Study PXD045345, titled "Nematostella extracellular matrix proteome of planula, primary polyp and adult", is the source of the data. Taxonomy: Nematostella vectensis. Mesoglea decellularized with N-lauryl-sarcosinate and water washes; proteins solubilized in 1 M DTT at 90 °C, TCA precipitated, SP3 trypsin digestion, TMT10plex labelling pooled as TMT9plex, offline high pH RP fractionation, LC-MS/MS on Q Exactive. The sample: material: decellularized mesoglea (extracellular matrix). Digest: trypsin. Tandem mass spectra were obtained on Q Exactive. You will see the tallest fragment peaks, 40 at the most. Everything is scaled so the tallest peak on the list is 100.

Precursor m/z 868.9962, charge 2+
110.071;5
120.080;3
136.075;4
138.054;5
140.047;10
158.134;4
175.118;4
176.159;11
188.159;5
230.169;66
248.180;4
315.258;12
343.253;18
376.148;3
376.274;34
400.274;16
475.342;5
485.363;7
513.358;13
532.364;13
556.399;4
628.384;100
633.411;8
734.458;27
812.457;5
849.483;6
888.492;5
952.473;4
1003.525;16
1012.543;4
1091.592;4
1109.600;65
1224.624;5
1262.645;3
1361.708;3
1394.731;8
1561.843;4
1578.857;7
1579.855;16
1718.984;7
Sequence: [TMT6plex]-LGLDPYDTTGVK[TMT6plex] [almost certain]
Mods: a TMT 6/10/11-plex tag on the N-terminus and a TMT 6/10/11-plex tag on K12 | Elemental formula: C73[13C]8H131N15[15N]2O24 | Precursor error: +0.9 ppm | Matched intensity: 82% | Cleavages seen: 11 of 11 | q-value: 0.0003 | Protein: Uncharacterized protein (NEMVEDRAFT_v1g208016, A7S7J3) | Protein positions: 645-656 | Organism: Nematostella vectensis | Precursor neutral mass: 1735.978 Da
Peak labels:
628.384 b4
230.169 tag ion
1109.600 y8
376.274 y1
734.458 y5
343.253 b1
400.274 b2
1003.525 b7
513.358 b3
532.364 y3
315.258 a1
1394.731 y11
633.411 y4
485.363 a3
849.483 y6
1224.624 y9
475.342 y2
888.492 b6
1091.592 y8-H2O
136.075 imm Y
1012.543 y7
376.148 DPY internal
1361.708 b11
1262.645 b10